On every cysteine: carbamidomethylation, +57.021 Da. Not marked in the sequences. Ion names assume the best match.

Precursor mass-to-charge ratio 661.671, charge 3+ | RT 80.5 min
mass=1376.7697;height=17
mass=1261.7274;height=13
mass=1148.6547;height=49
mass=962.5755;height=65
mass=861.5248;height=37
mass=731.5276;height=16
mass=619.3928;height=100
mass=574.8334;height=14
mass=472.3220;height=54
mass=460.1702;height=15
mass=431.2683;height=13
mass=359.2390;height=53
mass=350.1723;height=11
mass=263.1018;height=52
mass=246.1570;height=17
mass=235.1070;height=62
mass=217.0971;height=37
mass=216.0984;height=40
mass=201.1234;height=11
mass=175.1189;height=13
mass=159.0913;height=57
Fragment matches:
- y_1 +R, 175.1189
- y_2 +A, 246.1570
- y_3 +L, 359.2390
- y_4 +I, 472.3220
- y_5 +F, 619.3928
- y_6 +K(gg), 861.5248
- y_6 2+, 431.2683
- y_7 +T, 962.5755
- y_8 +W, 1148.6547
- y_8 2+, 574.8334
- y_9 +L, 1261.7274
- y_10 +D, 1376.7697
- b_2 +FD, 263.1018
- a_2, 235.1070
- internal-SQ, 216.0984
- Imm-W, 159.0913
First choice: FDSQEDLWTK(gg)FILAR
Match probability: 99%
Other candidates: none found
Formula: C91H135N23O27 | Theoretical neutral mass: 1981.9898 Da | Bonds covered: 11 of 14 | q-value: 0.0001 | Protein: Krueppel-like factor 6 (Klf6, O08584) | Organism: Mus musculus | Precursor neutral mass: 1981.991 Da | Residues the ladder does not order: F1-D2, S3-E5

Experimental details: Organism of origin: Mus musculus. Experimental condition: material: macrophages; treatment: lipopolysaccharide; extract: K-ε-GG ubiquitin remnant peptide enrichment. Proteins were subjected to digestion with trypsin. The measurements used Q Exactive as the mass spectrometer and HCD for fragmentation.